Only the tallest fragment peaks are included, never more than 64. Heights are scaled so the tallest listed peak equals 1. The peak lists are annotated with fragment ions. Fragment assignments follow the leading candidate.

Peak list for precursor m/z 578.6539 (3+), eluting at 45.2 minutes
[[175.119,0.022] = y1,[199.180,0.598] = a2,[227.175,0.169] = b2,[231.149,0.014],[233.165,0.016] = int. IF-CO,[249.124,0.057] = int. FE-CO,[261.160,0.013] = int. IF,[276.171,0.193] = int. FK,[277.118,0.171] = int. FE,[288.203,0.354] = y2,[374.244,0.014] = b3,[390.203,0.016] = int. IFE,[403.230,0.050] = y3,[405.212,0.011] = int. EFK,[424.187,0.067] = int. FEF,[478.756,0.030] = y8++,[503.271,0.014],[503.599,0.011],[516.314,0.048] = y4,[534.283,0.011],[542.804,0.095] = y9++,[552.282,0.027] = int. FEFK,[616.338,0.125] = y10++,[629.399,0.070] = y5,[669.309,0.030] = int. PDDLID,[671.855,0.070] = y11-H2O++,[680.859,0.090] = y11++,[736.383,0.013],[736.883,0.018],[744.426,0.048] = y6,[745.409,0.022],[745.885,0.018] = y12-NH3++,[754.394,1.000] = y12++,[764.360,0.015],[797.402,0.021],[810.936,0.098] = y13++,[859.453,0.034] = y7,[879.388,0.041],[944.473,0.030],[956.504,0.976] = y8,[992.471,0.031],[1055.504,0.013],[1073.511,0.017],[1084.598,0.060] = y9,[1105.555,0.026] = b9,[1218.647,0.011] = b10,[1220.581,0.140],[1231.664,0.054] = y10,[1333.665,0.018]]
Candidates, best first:
1. LIFEFKPDDLIDLR, very strong
PTMs: none; Chemical formula: C82H128N18O23; Calculated monoisotopic mass: 1732.9400 Da; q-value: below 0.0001; From protein: Glucose-6-phosphate 1-dehydrogenase (zwf1, A0A0D8FXE6); Protein positions: 349-362; Taxon: Ferrimicrobium acidiphilum; Neutral mass: 1732.940 Da; Order not shown by the fragments: none

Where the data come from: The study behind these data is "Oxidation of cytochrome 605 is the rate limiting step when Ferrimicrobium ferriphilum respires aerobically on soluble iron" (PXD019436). Taxonomy: Ferrimicrobium acidiphilum DSM 19497. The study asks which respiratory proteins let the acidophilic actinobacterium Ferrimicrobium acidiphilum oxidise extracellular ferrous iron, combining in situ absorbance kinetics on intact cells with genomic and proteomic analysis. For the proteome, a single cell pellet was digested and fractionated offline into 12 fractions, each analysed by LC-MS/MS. Conditions of this sample: strain: DSM 19497; material: cells. The proteins had been digested by trypsin. Spectra from Orbitrap Fusion, fragmentation method HCD.